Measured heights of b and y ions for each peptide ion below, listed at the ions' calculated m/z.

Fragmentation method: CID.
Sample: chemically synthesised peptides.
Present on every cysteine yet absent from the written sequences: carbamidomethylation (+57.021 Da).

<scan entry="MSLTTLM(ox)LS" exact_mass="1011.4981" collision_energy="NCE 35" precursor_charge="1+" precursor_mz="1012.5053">
<mz>332.164 366.169 433.212 479.253 534.259 580.301 647.343 681.349 794.379 794.433 881.465 907.463</mz>
<intensity>22 28 7 34 10 60 85 96 444 444 33 1000</intensity>
<ann>"b3" "y3" "b4" "y4" "b5" "y5" "b6" "y6" "b7" "y7" "y8" "b8"</ann>
</scan>

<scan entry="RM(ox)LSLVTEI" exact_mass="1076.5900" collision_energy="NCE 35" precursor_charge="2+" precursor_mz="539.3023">
<mz>261.145 304.144 309.176 358.710 362.192 409.234 417.228 461.261 473.755 504.260 574.345 617.344 661.377 716.412 774.461 817.460 921.496 946.503</mz>
<intensity>96 7 2 63 412 117 39 87 1000 31 23 155 17 940 7 396 1 319</intensity>
<ann>"y2" "b2" "b5^2+" "b6^2+" "y3" "b7^2+" "b3" "y4" "b8^2+" "b4" "y5" "b5" "y6" "b6" "y7" "b7" "y8" "b8"</ann>
</scan>

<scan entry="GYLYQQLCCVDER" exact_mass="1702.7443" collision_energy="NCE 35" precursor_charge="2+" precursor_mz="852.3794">
<mz>304.162 334.176 419.188 476.205 497.239 518.257 540.234 604.263 625.298 678.288 685.795 742.337 753.357 838.318 866.441 951.402 1026.471 1079.461 1186.502 1207.519 1285.570 1370.583 1400.597 1483.667 1529.640</mz>
<intensity>202 142 285 39 93 326 12 130 103 504 470 358 181 1000 230 637 224 709 149 574 300 181 244 11 96</intensity>
<ann>"y2" "b3" "y3" "y7^2+" "b4" "y4" "y8^2+" "y9^2+" "b5" "y5" "y10^2+" "y11^2+" "b6" "y6" "b7" "y7" "b8" "y8" "b9" "y9" "b10" "y10" "b11" "y11" "b12"</ann>
</scan>

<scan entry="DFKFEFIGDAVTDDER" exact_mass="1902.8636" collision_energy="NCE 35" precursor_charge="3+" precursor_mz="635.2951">
<mz>210.098 263.103 304.162 318.135 367.669 391.198 403.188 407.692 419.188 460.701 464.234 489.212 492.745 534.215 538.266 545.754 550.258 585.777 619.288 635.263 635.311 667.309 683.810 685.835 734.332 743.348 757.344 800.862 805.369 814.377 821.391 865.383 920.396 927.461 977.417 984.483 1090.501 1099.510 1170.547 1269.615 1370.663</mz>
<intensity>1 14 759 36 97 62 20 11 310 25 109 119 31 478 26 50 230 1000 69 1 1 85 16 375 617 36 22 35 98 198 43 48 58 172 118 70 1 77 256 18 1</intensity>
<ann>"y3^2+" "b2" "y2" "y5^2+" "y6^2+" "b3" "y7^2+" "b6^2+" "y3" "y8^2+" "b7^2+" "y9^2+" "b8^2+" "y4" "b4" "y10^2+" "b9^2+" "b10^2+" "y11^2+" "y5" "b11^2+" "b5" "y12^2+" "b12^2+" "y6" "b13^2+" "y13^2+" "b14^2+" "y7" "b6" "y14^2+" "b15^2+" "y8" "b7" "y9" "b8" "y10" "b9" "b10" "b11" "b12"</ann>
</scan>

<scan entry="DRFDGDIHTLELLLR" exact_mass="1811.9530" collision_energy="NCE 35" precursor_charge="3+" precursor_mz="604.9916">
<mz>175.119 201.147 210.106 257.689 272.135 288.203 296.130 322.211 378.753 401.287 410.185 419.204 429.276 478.715 514.371 529.239 534.231 554.348 585.781 591.252 640.372 643.414 650.302 697.886 706.279 756.498 763.386 771.420 819.363 849.470 857.545 956.422 994.604 1057.470 1107.688 1170.554 1222.715 1299.596 1412.680</mz>
<intensity>7 3 1 1 6 19 1 1 1 28 2 9 2 104 70 105 76 362 44 56 59 127 85 21 1000 170 49 10 179 2 326 11 8 1 1 1 1 1 1</intensity>
<ann>"y1" "y3^2+" "b3^2+" "y4^2+" "b2" "y2" "b5^2+" "y5^2+" "y6^2+" "y3" "b7^2+" "b3" "y7^2+" "b8^2+" "y4" "b9^2+" "b4" "y9^2+" "b10^2+" "b5" "y11^2+" "y5" "b11^2+" "y12^2+" "b6" "y6" "b13^2+" "y13^2+" "b7" "y14^2+" "y7" "b8" "y8" "b9" "y9" "b10" "y10" "b11" "b12"</ann>
</scan>

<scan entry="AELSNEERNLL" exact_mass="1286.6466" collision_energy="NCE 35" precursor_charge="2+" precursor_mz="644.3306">
<mz>201.087 245.186 314.171 322.690 359.229 387.211 401.203 444.233 465.220 487.749 515.246 515.330 522.241 544.291 578.783 608.812 644.289 644.373 773.331 773.415 887.458 929.432 974.490 1043.475 1087.574 1156.559</mz>
<intensity>22 17 25 1 8 1 16 8 13 4 76 76 325 135 1000 20 2 2 51 51 45 48 73 103 25 24</intensity>
<ann>"b2" "y2" "b3" "y5^2+" "y3" "y6^2+" "b4" "y7^2+" "b8^2+" "y8^2+" "b5" "y4" "b9^2+" "y9^2+" "b10^2+" "y10^2+" "b6" "y5" "b7" "y6" "y7" "b8" "y8" "b9" "y9" "b10"</ann>
</scan>

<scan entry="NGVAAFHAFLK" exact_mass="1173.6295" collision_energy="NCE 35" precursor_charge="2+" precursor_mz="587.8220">
<mz>172.072 260.197 271.140 308.184 342.177 349.174 381.719 407.265 413.214 417.237 452.756 458.227 478.302 502.290 514.769 530.801 560.283 615.361 697.342 762.430 768.379 833.467 904.504 915.447 1003.572 1028.531 1060.594</mz>
<intensity>20 24 284 2 55 1 8 47 23 13 147 4 68 146 10 101 244 126 47 264 58 319 1000 55 23 110 2</intensity>
<ann>"b2" "y2" "b3" "y5^2+" "b4" "b7^2+" "y6^2+" "y3" "b5" "y7^2+" "y8^2+" "b9^2+" "y4" "y9^2+" "b10^2+" "y10^2+" "b6" "y5" "b7" "y6" "b8" "y7" "y8" "b9" "y9" "b10" "y10"</ann>
</scan>

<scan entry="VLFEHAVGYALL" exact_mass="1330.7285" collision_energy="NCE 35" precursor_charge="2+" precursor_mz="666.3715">
<mz>213.160 245.186 316.223 349.187 360.228 398.721 422.240 427.232 479.286 486.761 489.271 508.764 536.308 544.282 560.295 600.824 616.837 626.330 635.376 697.367 706.413 796.435 843.472 853.457 972.515 1016.520 1087.557 1119.583 1200.641 1232.667</mz>
<intensity>14 150 248 1 20 1 1 5 48 4 17 72 189 888 73 1000 24 22 94 57 11 407 23 83 18 921 620 71 74 1</intensity>
<ann>"b2" "y2" "y3" "b6^2+" "b3" "b7^2+" "y8^2+" "b8^2+" "y4" "y9^2+" "b4" "b9^2+" "y5" "b10^2+" "y10^2+" "b11^2+" "y11^2+" "b5" "y6" "b6" "y7" "b7" "y8" "b8" "y9" "b9" "b10" "y10" "b11" "y11"</ann>
</scan>

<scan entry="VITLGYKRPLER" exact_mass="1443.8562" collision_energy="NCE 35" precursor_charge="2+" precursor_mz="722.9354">
<mz>213.160 304.162 314.207 388.239 399.751 417.246 427.292 466.290 481.283 484.313 509.793 514.298 566.335 571.358 616.859 635.880 647.376 670.399 673.401 775.471 798.494 931.572 961.558 1018.579 1028.625 1131.663 1141.709 1232.711 1270.752</mz>
<intensity>58 36 117 11 56 40 33 40 47 42 37 838 115 26 227 74 83 144 55 27 60 474 29 92 13 20 45 45 1000</intensity>
<ann>"b2" "y2" "b3" "b7^2+" "y6^2+" "y3" "b4" "b8^2+" "y7^2+" "b5" "y8^2+" "y4" "y9^2+" "b10^2+" "y10^2+" "b11^2+" "b6" "y5" "y11^2+" "b7" "y6" "b8" "y7" "y8" "b9" "y9" "b10" "y10" "b11"</ann>
</scan>

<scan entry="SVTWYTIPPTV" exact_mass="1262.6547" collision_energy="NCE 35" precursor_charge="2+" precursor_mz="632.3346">
<mz>187.108 219.134 288.155 316.187 413.239 474.235 526.324 637.298 738.346 790.435 851.430 948.483 976.514 1045.535 1077.562 1146.583 1176.630</mz>
<intensity>14 10 31 7 1000 51 22 21 47 69 671 6 27 5 41 4 1</intensity>
<ann>"b2" "y2" "b3" "y3" "y4" "b4" "y5" "b5" "b6" "y7" "b7" "b8" "y8" "b9" "y9" "b10" "y10"</ann>
</scan>

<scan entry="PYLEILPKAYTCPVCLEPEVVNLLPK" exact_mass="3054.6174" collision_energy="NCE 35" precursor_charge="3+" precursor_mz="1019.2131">
<mz>342.226 357.250 374.207 456.282 470.334 503.250 513.305 569.329 584.377 616.334 645.361 683.445 705.887 725.376 729.418 755.421 782.513 803.947 823.437 826.471 883.963 903.452 911.556 934.486 954.566 959.994 1008.609 1016.018 1024.515 1025.603 1051.537 1073.042 1115.584 1137.563 1137.651 1164.110 1187.097 1188.666 1220.653 1236.631 1250.735 1277.195 1289.714 1293.653 1341.716 1350.195 1398.258 1406.737 1410.766 1449.745 1479.790 1509.834 1546.797 1606.887 1645.866 1766.918 1805.896 1867.966 1918.981</mz>
<intensity>6 52 54 4 28 86 5 13 50 158 7 62 43 8 375 23 40 192 75 29 170 52 90 48 41 128 1000 1 31 18 22 25 17 382 382 422 43 75 171 58 206 85 91 22 84 173 112 171 194 178 10 27 21 53 82 3 6 1 12</intensity>
<ann>"y6^2+" "y3" "b3" "y8^2+" "y4" "b4" "b9^2+" "y10^2+" "y5" "b5" "b11^2+" "y6" "y12^2+" "b12^2+" "b6" "y13^2+" "y7" "y14^2+" "b14^2+" "b7" "y15^2+" "b15^2+" "y8" "y16^2+" "b8" "b16^2+" "y9" "y17^2+" "b17^2+" "b9" "y18^2+" "b18^2+" "y19^2+" "b19^2+" "y10" "y20^2+" "b20^2+" "b10" "y21^2+" "b21^2+" "y11" "y22^2+" "b11" "b22^2+" "y23^2+" "b23^2+" "y24^2+" "b24^2+" "y12" "b12" "y25^2+" "y13" "b13" "y14" "b14" "y15" "b15" "y16" "b16"</ann>
</scan>

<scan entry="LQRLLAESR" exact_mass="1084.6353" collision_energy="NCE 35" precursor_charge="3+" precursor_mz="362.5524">
<mz>131.579 175.119 196.100 199.629 231.619 242.150 256.171 262.151 288.161 312.713 348.232 391.194 398.251 412.753 422.754 456.269 462.231 486.783 511.335 575.315 624.419 688.399 695.456 824.499 844.500</mz>
<intensity>63 193 35 222 153 324 206 327 300 635 472 451 171 163 777 140 1000 897 230 60 146 14 28 16 3</intensity>
<ann>"y2^2+" "y1" "y3^2+" "b3^2+" "y4^2+" "b2" "b4^2+" "y2" "y5^2+" "b5^2+" "b6^2+" "y3" "b3" "b7^2+" "y7^2+" "b8^2+" "y4" "y8^2+" "b4" "y5" "b5" "y6" "b6" "b7" "y7"</ann>
</scan>

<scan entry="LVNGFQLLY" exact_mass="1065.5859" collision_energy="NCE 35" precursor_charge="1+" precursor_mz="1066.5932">
<mz>327.203 384.224 408.249 531.293 536.308 659.351 683.376 740.398 772.435 854.441 885.519 953.509</mz>
<intensity>1 3 4 9 14 29 4 9 104 24 1000 5</intensity>
<ann>"b3" "b4" "y3" "b5" "y4" "b6" "y5" "y6" "b7" "y7" "b8" "y8"</ann>
</scan>